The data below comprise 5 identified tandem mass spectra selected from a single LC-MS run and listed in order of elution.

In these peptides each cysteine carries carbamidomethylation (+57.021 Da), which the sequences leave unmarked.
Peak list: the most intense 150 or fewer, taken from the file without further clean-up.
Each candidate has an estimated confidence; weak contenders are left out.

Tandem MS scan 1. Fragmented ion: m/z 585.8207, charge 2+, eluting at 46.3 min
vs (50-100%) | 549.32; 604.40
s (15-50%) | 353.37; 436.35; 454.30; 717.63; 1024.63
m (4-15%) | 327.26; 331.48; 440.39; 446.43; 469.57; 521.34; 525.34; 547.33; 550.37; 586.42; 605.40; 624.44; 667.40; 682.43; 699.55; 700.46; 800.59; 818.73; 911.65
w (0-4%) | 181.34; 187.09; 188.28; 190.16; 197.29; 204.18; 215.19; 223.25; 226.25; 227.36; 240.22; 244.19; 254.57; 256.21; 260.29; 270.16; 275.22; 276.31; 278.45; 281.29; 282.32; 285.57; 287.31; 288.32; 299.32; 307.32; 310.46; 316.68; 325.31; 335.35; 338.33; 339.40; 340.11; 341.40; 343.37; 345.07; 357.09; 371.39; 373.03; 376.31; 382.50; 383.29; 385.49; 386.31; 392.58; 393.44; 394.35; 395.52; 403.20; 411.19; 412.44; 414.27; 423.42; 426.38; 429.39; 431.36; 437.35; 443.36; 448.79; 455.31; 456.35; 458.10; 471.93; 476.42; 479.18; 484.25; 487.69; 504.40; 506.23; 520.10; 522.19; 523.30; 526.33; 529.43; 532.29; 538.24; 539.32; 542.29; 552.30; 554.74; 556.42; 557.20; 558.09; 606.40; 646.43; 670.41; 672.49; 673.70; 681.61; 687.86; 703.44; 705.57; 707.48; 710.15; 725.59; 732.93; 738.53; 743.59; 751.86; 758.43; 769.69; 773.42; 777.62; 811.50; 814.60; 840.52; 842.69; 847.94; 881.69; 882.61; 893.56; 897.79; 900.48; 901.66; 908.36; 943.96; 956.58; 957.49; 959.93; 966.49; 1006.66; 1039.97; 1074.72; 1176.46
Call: (pyro)-QQLTLGTDAIK [0.99]
Elemental formula: C51H87N13O18
Theoretical neutral mass: 1169.6292 Da
Precursor error: -2.0 ppm
Peak labels: 604.40 y6 | 549.32 b5-H2O | 436.35 b4-H2O | 717.63 y7 | 1024.63 b10 | 454.30 b4 | 353.37 b3 | 547.33 y5 | 699.55 y7-H2O | 800.59 y8-H2O | 605.40 y6 isotope | 624.44 b6 | 446.43 y4 | 331.48 y3 | 818.73 y8 | 911.65 b9 | 1006.66 b10-H2O | 325.31 a3 | 707.48 b7-H2O | 725.59 b7 | 426.38 a4 | 455.31 b4 isotope | 240.22 b2 | 429.39 y4-NH3

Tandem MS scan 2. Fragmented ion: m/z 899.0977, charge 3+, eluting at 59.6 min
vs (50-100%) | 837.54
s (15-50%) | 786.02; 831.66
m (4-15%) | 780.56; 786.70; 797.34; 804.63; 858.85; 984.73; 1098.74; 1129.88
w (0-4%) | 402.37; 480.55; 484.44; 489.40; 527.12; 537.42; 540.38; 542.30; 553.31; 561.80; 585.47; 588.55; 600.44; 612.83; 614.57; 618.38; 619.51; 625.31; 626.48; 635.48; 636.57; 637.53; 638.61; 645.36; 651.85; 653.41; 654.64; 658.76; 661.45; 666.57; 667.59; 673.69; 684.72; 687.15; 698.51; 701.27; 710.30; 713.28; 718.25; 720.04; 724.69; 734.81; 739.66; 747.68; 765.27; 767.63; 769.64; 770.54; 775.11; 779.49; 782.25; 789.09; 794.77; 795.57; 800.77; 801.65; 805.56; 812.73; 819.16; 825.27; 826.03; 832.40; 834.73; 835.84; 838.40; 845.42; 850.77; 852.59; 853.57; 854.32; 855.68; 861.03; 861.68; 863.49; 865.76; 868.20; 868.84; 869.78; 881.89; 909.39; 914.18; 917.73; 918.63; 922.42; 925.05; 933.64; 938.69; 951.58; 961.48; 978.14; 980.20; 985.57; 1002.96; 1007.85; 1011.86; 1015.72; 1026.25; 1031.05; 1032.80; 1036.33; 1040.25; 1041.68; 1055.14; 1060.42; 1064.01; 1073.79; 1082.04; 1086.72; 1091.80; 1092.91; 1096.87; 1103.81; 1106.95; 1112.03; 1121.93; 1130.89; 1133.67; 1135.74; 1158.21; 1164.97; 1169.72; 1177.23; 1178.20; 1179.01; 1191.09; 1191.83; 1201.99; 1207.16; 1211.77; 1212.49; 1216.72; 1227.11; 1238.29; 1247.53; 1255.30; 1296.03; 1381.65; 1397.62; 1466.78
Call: DAPGPPMWKPSINNGTDLWESNLR [0.99]
Elemental formula: C119H179N33O37S
Theoretical neutral mass: 2694.2860 Da
Precursor error: -5.5 ppm
Peak labels: 837.54 y22+++ | 786.02 y20+++ | 786.70 y6-H2O | 1129.88 y19++ | 804.63 y6 | 858.85 y15++ | 666.57 b7 | 618.38 y5 | 852.59 b8 | 1178.20 y20++ | 853.57 b8 isotope | 619.51 y5 isotope | 805.56 y6 isotope

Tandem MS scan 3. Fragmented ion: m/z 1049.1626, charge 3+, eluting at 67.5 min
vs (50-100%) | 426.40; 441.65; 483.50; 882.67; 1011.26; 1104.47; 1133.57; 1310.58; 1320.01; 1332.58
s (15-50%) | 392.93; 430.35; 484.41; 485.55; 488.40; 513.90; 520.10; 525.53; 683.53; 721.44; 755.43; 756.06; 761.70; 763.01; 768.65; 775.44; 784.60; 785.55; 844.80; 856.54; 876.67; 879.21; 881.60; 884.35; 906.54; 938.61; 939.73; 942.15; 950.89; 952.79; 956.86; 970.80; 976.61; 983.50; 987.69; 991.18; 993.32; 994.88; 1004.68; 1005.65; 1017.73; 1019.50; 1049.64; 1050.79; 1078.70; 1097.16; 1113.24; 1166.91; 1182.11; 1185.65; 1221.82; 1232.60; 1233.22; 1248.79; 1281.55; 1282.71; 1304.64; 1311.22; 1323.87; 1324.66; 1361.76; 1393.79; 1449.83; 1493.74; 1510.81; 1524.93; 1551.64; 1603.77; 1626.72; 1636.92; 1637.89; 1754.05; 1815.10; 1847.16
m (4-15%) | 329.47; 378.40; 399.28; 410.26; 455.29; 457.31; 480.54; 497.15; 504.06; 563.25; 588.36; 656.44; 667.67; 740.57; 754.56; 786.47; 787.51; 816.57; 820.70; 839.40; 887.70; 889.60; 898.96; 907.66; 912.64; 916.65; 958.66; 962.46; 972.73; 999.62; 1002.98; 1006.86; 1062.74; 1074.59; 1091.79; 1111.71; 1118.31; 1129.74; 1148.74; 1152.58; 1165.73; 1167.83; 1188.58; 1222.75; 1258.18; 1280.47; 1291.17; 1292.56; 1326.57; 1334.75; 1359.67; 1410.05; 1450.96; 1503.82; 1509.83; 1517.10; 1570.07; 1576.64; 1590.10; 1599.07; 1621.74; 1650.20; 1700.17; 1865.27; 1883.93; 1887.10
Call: FDVFGPNQVSGNNFIDLDNNGPPGFGPPGR [0.90]
Elemental formula: C141H201N39O44
Theoretical neutral mass: 3144.4690 Da
Precursor error: -1.0 ppm
Peak labels: 441.65 y9++ | 483.50 y5 | 1332.58 b25++ | 426.40 y4 | 1104.47 b20++ | 1281.55 y13 | 938.61 y10 | 484.41 y5 isotope | 1166.91 y12 | 939.73 y10 isotope | 392.93 y8++ | 1004.68 b9 | 1637.89 b15 isotope | 1636.92 b15 | 876.67 b16++ or y17-H2O++ | 1005.65 b9 isotope | 881.60 y9 | 784.60 y8 | 755.43 y15++ | 1282.71 y13 isotope | 999.62 y19++ | 1509.83 y15 | 1091.79 b10 | 1148.74 b11 or y12-H2O | 1167.83 y12 isotope | 887.70 b8-H2O | 329.47 y3 | 1074.59 b10-NH3 | 1883.93 y18

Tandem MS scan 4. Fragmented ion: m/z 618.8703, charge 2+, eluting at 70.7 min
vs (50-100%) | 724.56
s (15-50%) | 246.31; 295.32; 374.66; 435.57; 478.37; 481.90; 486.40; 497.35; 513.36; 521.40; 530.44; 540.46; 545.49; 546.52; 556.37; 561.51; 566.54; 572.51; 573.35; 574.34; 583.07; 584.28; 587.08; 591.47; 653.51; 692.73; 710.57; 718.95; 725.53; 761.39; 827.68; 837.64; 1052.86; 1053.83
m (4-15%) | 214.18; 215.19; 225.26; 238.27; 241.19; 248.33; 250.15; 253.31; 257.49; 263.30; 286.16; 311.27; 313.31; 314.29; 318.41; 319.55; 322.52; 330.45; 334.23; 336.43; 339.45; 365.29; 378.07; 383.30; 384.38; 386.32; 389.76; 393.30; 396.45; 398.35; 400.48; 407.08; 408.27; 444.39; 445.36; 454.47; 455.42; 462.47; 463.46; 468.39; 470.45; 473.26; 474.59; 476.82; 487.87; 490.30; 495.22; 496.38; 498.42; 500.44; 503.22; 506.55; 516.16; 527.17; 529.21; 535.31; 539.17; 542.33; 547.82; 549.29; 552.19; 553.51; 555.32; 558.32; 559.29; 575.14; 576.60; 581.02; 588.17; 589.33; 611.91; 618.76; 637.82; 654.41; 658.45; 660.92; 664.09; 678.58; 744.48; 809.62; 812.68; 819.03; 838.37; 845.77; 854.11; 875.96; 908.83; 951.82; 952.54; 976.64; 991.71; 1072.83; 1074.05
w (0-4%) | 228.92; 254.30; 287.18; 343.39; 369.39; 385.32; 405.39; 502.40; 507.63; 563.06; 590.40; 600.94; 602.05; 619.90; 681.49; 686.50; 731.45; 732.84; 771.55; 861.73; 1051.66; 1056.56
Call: AITNLAFIFVK [0.99]
Elemental formula: C61H97N13O14
Theoretical neutral mass: 1235.7278 Da
Precursor error: -1.4 ppm
Peak labels: 724.56 y6 | 1052.86 y9 | 653.51 y5 | 584.28 b6 | 513.36 b5 | 725.53 y6 isotope | 837.64 y7 | 1053.83 y9 isotope | 246.31 y2 | 654.41 y5 isotope | 506.55 y4 | 991.71 b9 | 393.30 y3 | 383.30 b4-NH3 | 731.45 b7 | 507.63 y4 isotope

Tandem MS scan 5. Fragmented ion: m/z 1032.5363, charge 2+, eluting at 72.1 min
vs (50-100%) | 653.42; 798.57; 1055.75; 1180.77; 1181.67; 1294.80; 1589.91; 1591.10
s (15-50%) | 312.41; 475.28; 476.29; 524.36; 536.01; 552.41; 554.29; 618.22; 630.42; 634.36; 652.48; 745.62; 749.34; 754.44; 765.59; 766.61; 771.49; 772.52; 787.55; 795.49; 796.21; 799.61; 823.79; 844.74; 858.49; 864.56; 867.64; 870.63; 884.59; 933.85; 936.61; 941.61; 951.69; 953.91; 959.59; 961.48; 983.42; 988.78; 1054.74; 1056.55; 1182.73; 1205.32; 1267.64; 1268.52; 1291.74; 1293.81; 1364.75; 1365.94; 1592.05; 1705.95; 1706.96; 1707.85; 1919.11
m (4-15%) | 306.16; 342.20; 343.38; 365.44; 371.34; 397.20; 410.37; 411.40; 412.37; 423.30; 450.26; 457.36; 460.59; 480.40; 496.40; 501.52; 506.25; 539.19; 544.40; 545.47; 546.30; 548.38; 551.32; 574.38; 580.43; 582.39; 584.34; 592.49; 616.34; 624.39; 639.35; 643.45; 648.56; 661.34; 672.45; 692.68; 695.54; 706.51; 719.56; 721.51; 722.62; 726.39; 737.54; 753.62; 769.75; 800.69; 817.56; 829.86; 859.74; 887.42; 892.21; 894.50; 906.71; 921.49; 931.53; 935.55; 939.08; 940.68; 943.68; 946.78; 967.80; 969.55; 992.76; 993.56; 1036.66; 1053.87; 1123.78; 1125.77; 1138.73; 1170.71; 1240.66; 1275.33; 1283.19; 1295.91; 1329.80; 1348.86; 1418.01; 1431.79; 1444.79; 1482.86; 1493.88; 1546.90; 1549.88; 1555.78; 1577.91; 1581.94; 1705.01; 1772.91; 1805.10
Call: YPVDPQALGIPDYFEIVK [0.99]
Elemental formula: C99H146N20O28
Theoretical neutral mass: 2063.0615 Da
Precursor error: -1.7 ppm
Peak labels: 1180.77 y10 | 798.57 y6 | 1181.67 y10 isotope | 1589.91 y14 | 795.49 y14++ | 1054.74 b10 | 475.28 b4 | 799.61 y6 isotope | 1293.81 y11 | 867.64 b8-NH3 | 1705.95 b15 | 1364.75 y12 | 771.49 b7 | 884.59 b8 | 1706.96 b15 isotope | 754.44 b7-NH3 | 554.29 b5-H2O | 1365.94 y12 isotope | 941.61 b9 | 1123.78 y9 | 1036.66 b10-H2O | 1705.01 y15 | 672.45 a6 | 544.40 a5 | 457.36 b4-H2O | 343.38 b3-NH3 | 753.62 b7-H2O | 342.20 b3-H2O

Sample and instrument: organism=Drosophila melanogaster. Proteins were digested with trypsin. Fragmentation was carried out by CID, with LTQ Orbitrap Elite as the instrument. Expect fragment mass errors of up to 0.5 m/z.